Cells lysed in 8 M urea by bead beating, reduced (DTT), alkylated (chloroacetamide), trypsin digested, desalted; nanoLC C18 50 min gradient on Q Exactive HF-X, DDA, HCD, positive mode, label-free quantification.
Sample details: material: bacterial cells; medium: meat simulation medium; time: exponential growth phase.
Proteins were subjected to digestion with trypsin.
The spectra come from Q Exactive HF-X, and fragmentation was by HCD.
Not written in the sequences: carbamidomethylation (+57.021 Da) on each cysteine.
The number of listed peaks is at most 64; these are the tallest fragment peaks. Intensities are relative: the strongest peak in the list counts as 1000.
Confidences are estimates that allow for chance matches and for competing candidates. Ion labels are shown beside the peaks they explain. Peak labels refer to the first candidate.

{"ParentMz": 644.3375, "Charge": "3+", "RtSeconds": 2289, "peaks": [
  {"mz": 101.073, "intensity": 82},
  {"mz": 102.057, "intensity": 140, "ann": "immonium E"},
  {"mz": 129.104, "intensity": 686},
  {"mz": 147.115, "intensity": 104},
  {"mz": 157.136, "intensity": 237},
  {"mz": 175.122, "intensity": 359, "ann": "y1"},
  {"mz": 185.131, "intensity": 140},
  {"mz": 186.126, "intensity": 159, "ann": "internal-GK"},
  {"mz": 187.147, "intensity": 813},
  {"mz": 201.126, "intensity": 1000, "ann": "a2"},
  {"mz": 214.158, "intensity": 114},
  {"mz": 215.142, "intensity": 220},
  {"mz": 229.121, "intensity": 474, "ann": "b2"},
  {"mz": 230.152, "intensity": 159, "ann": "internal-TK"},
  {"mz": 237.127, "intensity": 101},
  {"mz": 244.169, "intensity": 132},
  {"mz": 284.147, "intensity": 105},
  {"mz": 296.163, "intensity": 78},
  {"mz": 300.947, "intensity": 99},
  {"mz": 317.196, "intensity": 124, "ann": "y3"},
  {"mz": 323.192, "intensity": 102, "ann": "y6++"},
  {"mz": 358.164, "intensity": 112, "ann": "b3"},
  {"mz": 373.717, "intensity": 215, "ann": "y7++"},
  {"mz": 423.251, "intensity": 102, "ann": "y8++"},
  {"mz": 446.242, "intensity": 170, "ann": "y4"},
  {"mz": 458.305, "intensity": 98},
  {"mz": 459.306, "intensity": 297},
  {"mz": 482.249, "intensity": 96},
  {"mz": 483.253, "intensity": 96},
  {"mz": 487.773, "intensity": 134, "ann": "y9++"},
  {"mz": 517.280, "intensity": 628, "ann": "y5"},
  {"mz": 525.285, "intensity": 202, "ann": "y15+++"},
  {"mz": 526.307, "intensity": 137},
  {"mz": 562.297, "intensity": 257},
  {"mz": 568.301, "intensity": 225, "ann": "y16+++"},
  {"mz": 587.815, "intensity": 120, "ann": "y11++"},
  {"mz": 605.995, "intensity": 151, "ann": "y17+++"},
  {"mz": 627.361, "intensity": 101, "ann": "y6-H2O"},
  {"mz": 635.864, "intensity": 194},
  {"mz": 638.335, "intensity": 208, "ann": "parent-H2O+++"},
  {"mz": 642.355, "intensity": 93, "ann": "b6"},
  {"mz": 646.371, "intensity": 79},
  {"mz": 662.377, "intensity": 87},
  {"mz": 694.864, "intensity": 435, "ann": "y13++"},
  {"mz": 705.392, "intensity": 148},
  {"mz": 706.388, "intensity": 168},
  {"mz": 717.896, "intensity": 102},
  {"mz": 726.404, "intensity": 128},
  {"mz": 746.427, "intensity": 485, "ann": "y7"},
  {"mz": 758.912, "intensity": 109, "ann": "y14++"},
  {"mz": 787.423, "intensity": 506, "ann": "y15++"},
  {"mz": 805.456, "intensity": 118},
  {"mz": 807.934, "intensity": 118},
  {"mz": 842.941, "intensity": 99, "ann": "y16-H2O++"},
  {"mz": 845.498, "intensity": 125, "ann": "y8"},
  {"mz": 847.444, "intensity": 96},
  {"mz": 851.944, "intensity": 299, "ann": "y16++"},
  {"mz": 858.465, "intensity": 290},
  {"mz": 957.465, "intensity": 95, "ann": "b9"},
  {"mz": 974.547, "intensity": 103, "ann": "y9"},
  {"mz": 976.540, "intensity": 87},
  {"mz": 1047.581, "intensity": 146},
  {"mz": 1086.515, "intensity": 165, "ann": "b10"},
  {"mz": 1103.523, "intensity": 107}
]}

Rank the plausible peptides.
{"DLEGKVDAEEVTKAEAAR": "secure, 99%"}